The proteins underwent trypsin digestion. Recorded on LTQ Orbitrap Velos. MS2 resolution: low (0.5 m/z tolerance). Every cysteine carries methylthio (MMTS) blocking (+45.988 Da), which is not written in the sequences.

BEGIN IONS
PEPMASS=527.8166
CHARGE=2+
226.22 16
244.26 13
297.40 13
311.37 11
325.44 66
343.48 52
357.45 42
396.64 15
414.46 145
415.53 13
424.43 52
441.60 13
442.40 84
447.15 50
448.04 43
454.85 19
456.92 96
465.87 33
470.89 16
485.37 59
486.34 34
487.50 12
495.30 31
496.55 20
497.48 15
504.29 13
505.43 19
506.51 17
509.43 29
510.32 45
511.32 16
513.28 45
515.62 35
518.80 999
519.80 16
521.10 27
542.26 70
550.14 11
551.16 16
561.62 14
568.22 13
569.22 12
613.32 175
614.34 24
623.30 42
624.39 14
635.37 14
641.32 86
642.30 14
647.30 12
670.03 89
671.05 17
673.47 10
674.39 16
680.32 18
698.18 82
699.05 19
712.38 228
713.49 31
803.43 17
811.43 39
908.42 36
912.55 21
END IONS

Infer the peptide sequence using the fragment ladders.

With m/z 527.8166 and charge 2+, the precursor has a neutral mass of 1053.619 Da.

Series: y; read from: C-terminus; start: water plus a proton (19.018):
y 542.26: +523.24 = an unresolved gap
y 613.32: +71.06 = A
y 712.38: +99.06 = V
y 811.43: +99.05 = V
y 912.55: +101.12 = T
Subtract the last y ion from the whole peptide (MH+): 142.08 = perhaps A + A

b series from the N-terminal end, starting value H+ (1.007):
b 442.40: +441.39 = an unresolved gap
b 513.28: +70.88 = A
b 641.32: +128.04 = K/Q
b 698.18: +56.86 = G
b 908.42: +210.24 = a mass that would fit L/I + P
Final b -> MH+ less water: 128.20 = K/Q

Combined: (142.08 Da)TVVA(K/Q)G(210.24 Da)(K/Q). These steps give only the mass of each gap.

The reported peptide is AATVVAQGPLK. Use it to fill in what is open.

- AA: calculated 142.074, observed 142.08
- PL: calculated 210.137, observed 210.24
Its calculated mass is 1053.618 Da, and the precursor gives 1053.619.

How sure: very strong
Assigned peaks:
- 442.40: b5+
- 456.92: y9++
- 495.30: b6-H2O+
- 513.28: b6+
- 518.80: prec-H2O++
- 542.26: y5+
- 613.32: y6+
- 614.34: y6+ 13C
- 623.30: b7-H2O+
- 641.32: b7+
- 642.30: b7+ 13C
- 698.18: b8+
- 699.05: b8+ 13C
- 712.38: y7+
- 713.49: y7+ 13C
- 811.43: y8+
- 908.42: b10+
- 912.55: y9+